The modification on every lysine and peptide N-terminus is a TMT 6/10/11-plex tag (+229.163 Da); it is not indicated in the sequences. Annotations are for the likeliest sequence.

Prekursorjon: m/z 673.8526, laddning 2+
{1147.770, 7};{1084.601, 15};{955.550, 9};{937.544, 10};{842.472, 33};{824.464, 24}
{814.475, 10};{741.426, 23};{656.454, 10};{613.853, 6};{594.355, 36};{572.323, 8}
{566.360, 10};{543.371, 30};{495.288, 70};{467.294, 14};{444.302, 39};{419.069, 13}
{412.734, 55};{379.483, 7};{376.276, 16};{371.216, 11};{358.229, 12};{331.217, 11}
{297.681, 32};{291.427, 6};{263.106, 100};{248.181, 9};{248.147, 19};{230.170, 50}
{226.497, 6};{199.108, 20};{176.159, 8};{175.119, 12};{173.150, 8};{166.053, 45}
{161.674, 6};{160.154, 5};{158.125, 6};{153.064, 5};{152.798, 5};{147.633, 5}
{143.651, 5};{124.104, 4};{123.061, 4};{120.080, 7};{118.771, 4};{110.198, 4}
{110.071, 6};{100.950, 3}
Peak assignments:
- 166.05: y1 +M(+15.99)
- 263.11: y2 +P
- 358.23: b2 +AG
- 495.29: b3 +H
- 594.36: b4 +V
- 741.43: b5 +F
- 371.22: b5²⁺
- 842.47: b6 +T
- 955.55: b7 +I
- 1084.60: b8 +E
- 199.11: y2-CH4SO
- 824.46: b6-H2O
- 412.73: b6-H2O²⁺
- 937.54: b7-H2O
- 467.29: a3
- 566.36: a4
- 814.48: a6
- 110.07: imm(H)
- 120.08: imm(F)
- 230.17: tag ion
Top candidate: AGHVFTIEPM(+15.99)
P(correct): 0.95
Mods: oxidation on M10 | Elemental formula: C58[13C]4H96N13[15N]O17S | Theoretical neutral mass: 1345.6903 Da | Precursor error: +0.2 ppm | Species: Canis lupus | Order not shown by the fragments: A1-G2

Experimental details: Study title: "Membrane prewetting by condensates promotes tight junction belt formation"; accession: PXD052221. The sample under study is from Canis lupus familiaris. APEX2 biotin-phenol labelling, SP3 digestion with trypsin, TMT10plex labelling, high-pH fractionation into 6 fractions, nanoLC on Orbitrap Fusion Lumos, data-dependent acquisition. Conditions of this sample: strain: MDCK-II. Protease used: trypsin. Instrument: Orbitrap Fusion Lumos.